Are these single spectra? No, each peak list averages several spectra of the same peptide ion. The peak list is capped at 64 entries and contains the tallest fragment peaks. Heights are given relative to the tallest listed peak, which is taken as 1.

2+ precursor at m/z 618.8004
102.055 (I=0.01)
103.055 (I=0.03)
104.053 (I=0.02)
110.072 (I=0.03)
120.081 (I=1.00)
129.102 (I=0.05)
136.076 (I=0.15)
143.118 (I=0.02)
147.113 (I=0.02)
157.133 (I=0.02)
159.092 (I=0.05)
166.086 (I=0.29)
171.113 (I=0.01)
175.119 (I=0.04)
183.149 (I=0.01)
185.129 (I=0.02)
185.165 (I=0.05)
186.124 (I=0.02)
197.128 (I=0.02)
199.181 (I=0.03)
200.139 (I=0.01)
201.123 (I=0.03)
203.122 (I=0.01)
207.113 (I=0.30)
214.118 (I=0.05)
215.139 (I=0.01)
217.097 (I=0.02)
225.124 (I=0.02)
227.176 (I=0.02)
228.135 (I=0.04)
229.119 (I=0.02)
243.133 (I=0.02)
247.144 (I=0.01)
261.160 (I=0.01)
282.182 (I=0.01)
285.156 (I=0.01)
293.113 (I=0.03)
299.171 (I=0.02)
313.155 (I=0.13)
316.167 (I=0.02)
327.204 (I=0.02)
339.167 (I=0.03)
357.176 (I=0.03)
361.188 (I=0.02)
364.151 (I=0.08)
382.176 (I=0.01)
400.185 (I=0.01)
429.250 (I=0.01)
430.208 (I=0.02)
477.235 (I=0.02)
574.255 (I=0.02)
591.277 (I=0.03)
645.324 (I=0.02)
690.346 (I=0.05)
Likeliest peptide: AYELNVFSFF (confidence 99%)
Modified residues: none
Calculated monoisotopic mass: 1235.5863 Da
Matched intensity: 80%
Bonds covered: 7 of 9
Source protein: 7alpha-hydroxysteroid dehydrogenase (hdhA, P0AET8)
Protein positions: 114-123
Taxon: Escherichia coli
Order not shown by the fragments: A1-E3
Assigned peaks:
166.086: y(1)
313.155: y(2)
400.185: y(3)
364.151: b(3)
477.235: b(4)
591.277: b(5)
690.346: b(6)
382.176: y(3)-H2O
217.097: b(2)-H2O
574.255: b(5)-NH3
207.113: a(2)
186.124: int NV-CO
200.139: int LN-CO
214.118: int NV
215.139: int EL-CO
225.124: int EL-H2O
228.135: int LN
243.133: int EL
247.144: int VF
293.113: int YE
327.204: int LNV
339.167: int ELN-H2O
357.176: int ELN
361.188: int NVF
102.055: E immonium
120.081: F immonium
136.076: Y immonium

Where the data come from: This sample is of Escherichia coli origin. Fragmentation type: HCD.